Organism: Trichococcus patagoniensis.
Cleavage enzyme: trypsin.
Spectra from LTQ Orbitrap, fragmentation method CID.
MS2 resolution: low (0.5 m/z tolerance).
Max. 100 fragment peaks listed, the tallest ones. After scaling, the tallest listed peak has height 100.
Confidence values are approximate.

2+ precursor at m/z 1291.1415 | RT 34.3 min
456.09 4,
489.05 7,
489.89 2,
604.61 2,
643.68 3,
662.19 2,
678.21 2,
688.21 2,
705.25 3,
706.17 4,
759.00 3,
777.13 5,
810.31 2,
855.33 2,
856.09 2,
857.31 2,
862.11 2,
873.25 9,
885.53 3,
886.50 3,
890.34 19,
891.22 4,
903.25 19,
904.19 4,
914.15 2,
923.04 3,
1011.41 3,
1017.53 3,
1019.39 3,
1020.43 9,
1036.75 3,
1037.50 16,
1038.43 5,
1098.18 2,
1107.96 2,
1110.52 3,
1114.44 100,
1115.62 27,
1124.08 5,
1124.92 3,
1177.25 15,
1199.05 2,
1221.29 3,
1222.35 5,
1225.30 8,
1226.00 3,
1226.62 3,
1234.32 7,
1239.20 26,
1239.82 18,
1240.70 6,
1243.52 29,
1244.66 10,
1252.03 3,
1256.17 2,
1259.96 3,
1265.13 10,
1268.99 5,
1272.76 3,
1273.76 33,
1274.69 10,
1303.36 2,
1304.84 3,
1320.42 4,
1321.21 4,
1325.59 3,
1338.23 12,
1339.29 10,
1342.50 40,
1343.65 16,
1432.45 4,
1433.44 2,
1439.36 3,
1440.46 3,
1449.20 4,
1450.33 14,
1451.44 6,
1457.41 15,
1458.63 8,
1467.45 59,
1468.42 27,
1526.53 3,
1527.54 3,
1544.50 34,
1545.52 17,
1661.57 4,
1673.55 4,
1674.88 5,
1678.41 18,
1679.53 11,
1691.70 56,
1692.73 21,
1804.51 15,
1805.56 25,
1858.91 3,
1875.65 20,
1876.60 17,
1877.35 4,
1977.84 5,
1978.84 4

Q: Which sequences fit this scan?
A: NNKVSYAIFSDVEPNPTTDTVNR
Certainty: very high, 99%

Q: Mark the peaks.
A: [(456.09, "b4+"), (489.05, "y4+"), (489.89, "y4+ isotope"), (678.21, "a6+"), (705.25, "y6+"), (706.17, "b6+"), (777.13, "b7+"), (873.25, "b8-NH3+"), (890.34, "b8+"), (891.22, "b8+ isotope"), (903.25, "y8+"), (904.19, "y8+ isotope"), (1019.39, "b9-H2O+"), (1020.43, "b9-NH3+"), (1037.50, "b9+"), (1038.43, "b9+ isotope"), (1114.44, "y10+"), (1115.62, "y10+ isotope"), (1177.25, "y21++"), (1221.29, "b11-H2O+"), (1222.35, "b11-NH3+"), (1225.30, "y11-H2O+ or y22-H2O++"), (1239.20, "b11+"), (1243.52, "y11+"), (1244.66, "y11+ isotope"), (1320.42, "b12-H2O+"), (1338.23, "b12+"), (1339.29, "b12+ isotope"), (1342.50, "y12+"), (1343.65, "y12+ isotope"), (1450.33, "b13-NH3+"), (1451.44, "b13-NH3+ isotope"), (1457.41, "y13+"), (1467.45, "b13+"), (1468.42, "b13+ isotope"), (1526.53, "y14-H2O+"), (1527.54, "y14-NH3+"), (1544.50, "y14+"), (1545.52, "y14+ isotope"), (1661.57, "b15-NH3+"), (1673.55, "y15-H2O+"), (1678.41, "b15+"), (1679.53, "b15+ isotope"), (1691.70, "y15+"), (1692.73, "y15+ isotope"), (1804.51, "y16+"), (1875.65, "y17+"), (1977.84, "b18+"), (1978.84, "b18+ isotope")]